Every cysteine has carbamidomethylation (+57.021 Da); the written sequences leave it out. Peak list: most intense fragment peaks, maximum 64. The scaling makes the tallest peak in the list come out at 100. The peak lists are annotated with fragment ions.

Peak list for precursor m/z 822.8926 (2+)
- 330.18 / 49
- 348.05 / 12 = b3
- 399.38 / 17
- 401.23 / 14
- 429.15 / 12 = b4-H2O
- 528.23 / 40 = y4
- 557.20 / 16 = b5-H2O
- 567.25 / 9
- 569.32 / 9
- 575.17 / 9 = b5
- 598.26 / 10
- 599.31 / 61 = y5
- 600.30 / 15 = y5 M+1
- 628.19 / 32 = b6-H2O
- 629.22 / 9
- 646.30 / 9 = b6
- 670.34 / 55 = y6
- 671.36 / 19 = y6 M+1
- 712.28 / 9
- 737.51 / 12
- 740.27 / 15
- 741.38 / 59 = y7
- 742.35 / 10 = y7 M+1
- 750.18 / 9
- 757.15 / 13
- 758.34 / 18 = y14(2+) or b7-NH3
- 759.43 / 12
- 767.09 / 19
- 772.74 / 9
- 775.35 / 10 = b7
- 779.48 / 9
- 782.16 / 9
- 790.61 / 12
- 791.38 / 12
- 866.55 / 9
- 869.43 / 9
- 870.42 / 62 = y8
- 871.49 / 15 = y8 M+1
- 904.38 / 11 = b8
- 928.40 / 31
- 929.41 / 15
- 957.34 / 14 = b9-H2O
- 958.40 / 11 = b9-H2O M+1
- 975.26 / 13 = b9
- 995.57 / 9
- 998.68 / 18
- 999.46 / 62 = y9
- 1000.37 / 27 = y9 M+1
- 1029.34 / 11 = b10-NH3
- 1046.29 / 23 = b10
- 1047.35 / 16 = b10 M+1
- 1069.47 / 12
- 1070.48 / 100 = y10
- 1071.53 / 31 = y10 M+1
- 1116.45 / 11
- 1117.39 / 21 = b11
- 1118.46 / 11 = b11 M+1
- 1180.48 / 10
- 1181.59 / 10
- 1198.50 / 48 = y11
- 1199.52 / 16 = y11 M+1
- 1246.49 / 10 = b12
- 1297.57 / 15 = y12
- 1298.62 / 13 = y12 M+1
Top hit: EAM[+15.9949]VQAEEAAAEITR[+10.0083] (0.99)
Modified residues: oxidation on M3 and a heavy SILAC label on R15; Molecular formula: C60[13C]6H111N15[15N]4O27S; Monoisotopic mass: 1643.7700 Da; Mass error: +0.4 ppm; Explained intensity: 70%; Cleavages seen: 10 of 14; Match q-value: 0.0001; Measured neutral mass: 1643.771 Da

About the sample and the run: The analysed material came from Homo sapiens. Proteins were subjected to digestion with trypsin. The mass spectrometer used was LTQ Orbitrap Velos, with CID as the fragmentation method. Fragments were measured at unit resolution, so match them within 0.5 m/z.